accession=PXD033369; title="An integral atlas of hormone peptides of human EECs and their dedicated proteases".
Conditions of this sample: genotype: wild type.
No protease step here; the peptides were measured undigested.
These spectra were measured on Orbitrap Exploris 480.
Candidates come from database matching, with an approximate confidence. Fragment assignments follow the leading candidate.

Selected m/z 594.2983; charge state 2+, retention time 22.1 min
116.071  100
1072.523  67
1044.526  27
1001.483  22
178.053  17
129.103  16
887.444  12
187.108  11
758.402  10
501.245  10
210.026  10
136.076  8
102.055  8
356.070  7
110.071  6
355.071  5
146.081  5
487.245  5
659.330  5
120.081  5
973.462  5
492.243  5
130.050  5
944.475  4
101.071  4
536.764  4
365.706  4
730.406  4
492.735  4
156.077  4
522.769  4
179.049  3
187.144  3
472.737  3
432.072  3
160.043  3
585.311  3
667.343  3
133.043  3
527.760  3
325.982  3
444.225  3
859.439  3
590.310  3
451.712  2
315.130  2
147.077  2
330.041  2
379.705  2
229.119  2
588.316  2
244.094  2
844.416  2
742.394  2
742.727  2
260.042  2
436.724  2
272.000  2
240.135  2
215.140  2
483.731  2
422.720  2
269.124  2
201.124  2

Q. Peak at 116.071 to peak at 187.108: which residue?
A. That is a gap of 71.037, so it matches alanine (A) (residue mass 71.037).

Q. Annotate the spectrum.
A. [(116.071, "y1+"), (187.108, "y2+"), (973.462, "y9+"), (215.140, "b2+"), (659.330, "b5+"), (758.402, "b6+"), (379.705, "b6++"), (887.444, "b7+"), (444.225, "b7++"), (944.475, "b8+"), (472.737, "b8++"), (1001.483, "b9+"), (501.245, "b9++"), (1072.523, "b10+"), (536.764, "b10++"), (492.243, "b9-H2O++"), (492.735, "b9-NH3++"), (527.760, "b10-H2O++"), (187.144, "a2+"), (730.406, "a6+"), (1044.526, "a10+"), (201.124, "internal VE-CO"), (229.119, "internal VE"), (244.094, "internal EGG"), (315.130, "internal EGGA"), (101.071, "immonium Q"), (102.055, "immonium E"), (133.043, "immonium C(cam)")]

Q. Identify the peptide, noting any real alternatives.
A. TLRC(cam)QVEGGAP
Conf.: 0.99

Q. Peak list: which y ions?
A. y1, y2 and y9.